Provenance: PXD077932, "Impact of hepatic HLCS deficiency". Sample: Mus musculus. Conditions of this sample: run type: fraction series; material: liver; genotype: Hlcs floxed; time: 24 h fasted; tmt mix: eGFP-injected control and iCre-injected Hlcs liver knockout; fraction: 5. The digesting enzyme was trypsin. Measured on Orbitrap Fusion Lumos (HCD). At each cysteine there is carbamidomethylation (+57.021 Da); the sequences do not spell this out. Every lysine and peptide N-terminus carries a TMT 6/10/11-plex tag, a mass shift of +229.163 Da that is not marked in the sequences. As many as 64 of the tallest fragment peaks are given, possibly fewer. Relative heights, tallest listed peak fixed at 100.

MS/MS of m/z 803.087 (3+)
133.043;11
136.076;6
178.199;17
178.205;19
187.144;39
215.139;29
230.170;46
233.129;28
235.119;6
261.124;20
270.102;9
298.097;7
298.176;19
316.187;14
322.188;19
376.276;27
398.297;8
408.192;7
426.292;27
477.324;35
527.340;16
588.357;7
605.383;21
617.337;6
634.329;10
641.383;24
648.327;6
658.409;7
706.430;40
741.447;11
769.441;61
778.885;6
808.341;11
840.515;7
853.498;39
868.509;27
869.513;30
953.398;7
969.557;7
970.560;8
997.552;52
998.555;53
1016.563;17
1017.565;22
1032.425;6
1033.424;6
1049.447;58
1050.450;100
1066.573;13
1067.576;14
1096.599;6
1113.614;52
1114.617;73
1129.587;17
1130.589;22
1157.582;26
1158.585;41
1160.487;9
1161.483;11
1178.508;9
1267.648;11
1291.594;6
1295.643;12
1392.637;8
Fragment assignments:
133.04  immonium C(cam)
136.08  immonium Y
230.17  cleaved tag
376.28  y1+
398.30  a2+
408.19  int. PYF
426.29  b2+
477.32  y2+
527.34  b3+
588.36  y3-NH3+
605.38  y3+
641.38  b4+
706.43  y4+
741.45  a5+
769.44  b5+
840.52  a6+
853.50  y5+
868.51  b6+
869.51  b6+ 13C
969.56  a7+
997.55  b7+
998.56  y6-H2O+
1016.56  y6+
1017.57  y6+ 13C
1096.60  y7-NH3+
1113.61  y7+
1129.59  a8+
1130.59  a8+ 13C
1157.58  b8+
Interpretation: PVTNQVECHPYFTQTK, 99%
PTMs: only the fixed ones
Molecular formula: C102[13C]8H169N25[15N]2O31S
Calculated monoisotopic mass: 2406.2408 Da
Matched intensity: 52%
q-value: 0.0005
Neutral mass: 2406.239 Da
Residues whose order the peaks leave open: P1-V2